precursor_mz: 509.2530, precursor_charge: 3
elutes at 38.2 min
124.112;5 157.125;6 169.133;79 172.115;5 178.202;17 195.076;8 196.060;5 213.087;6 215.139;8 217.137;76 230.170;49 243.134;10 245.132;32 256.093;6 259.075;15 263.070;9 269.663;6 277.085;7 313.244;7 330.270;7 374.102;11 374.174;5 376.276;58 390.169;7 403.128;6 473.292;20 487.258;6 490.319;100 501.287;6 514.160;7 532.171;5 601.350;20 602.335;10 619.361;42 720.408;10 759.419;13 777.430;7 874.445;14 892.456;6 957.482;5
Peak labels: {"490.319": "y2", "217.137": "a2", "376.276": "y1", "230.170": "cleaved tag", "619.361": "y3", "245.132": "b2", "473.292": "y2-NH3", "601.350": "y3-H2O", "259.075": "internal-EM(ox)-H2O", "874.445": "y6-H2O", "759.419": "y5-H2O", "602.335": "y3-NH3", "720.408": "y4", "243.134": "internal-IE", "263.070": "internal-M(ox)D", "215.139": "internal-IE-CO", "777.430": "y5", "277.085": "internal-EM(ox)", "390.169": "internal-IEM(ox)", "892.456": "y6", "487.258": "b4", "374.174": "internal-MIE"}
ID: LMIEM(ox)DGTENK(tmt) (prob. 0.99)
Chemical formula: C60[13C]4H109N14[15N]O23S2; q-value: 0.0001; Measured neutral mass: 1524.737 Da; Residues whose order the peaks leave open: L1-M2, I3-E4

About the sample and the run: Sampled organism(s): Mus musculus. Experimental condition: run type: fraction series; material: liver; genotype: Hlcs floxed; time: 24 h fasted; tmt mix: eGFP-injected control and iCre-injected Hlcs liver knockout; fraction: 9. The proteins underwent trypsin digestion. MS/MS on Orbitrap Fusion Lumos, fragmentation by HCD.